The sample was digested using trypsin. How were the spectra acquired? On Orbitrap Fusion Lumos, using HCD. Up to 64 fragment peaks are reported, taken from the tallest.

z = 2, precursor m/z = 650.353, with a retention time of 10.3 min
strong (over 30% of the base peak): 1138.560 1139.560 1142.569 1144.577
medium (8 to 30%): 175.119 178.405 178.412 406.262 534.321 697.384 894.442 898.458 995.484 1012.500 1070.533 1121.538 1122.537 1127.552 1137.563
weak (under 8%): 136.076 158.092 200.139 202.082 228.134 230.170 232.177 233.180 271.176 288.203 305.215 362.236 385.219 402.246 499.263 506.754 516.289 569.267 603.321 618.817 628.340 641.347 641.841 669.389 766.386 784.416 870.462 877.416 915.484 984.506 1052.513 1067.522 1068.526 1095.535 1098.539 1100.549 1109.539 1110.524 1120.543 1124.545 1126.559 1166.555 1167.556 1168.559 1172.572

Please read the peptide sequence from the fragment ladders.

Precursor record: m/z 650.353 | charge 2+ | neutral mass 1298.691 Da.

The y ions, taken from the C-terminus, build up from water plus a proton (19.018):
y1 175.119: +156.101 = R
y2 288.203: +113.084 = L/I
y3 402.246: +114.043 = N
y4 516.289: +114.043 = N
y5 603.321: +87.032 = S
y6 766.386: +163.065 = Y
y7 894.442: +128.056 = Q
Interval from the last y ion to the full peptide (MH+): 405.26 = T with the terminal +304.21

b series, N-terminal end first, starting from the mass of a proton (1.007):
b1 406.262: +405.255 = T with the terminal +304.21
b2 534.321: +128.059 = Q
b3 697.384: +163.063 = Y
b4 784.416: +87.032 = S
b5 898.458: +114.042 = N
b6 1012.500: +114.042 = N
Gap from the last b ion to MH+ - H2O: 269.19 = a gap that could be L/I + R

For the matched peptide, (tmtpro)-TQYSNNIR, the calculated mass is 1298.690 Da. Note that the steps do not separate L from I.

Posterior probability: 0.99
Fragment ions: [(175.119, "y1"), (1012.500, "b6"), (894.442, "y7"), (534.321, "b2"), (697.384, "b3"), (898.458, "b5"), (995.484, "b6-17"), (406.262, "b1"), (641.347, "prec-18^2"), (766.386, "y6"), (784.416, "b4"), (385.219, "y3-17"), (603.321, "y5"), (641.841, "prec-17^2"), (499.263, "y4-17"), (288.203, "y2"), (402.246, "y3"), (136.076, "immonium Y"), (158.092, "y1-17"), (669.389, "a3"), (305.215, "whole tag"), (516.289, "y4"), (271.176, "y2-17"), (984.506, "a6"), (870.462, "a5"), (877.416, "y7-17")]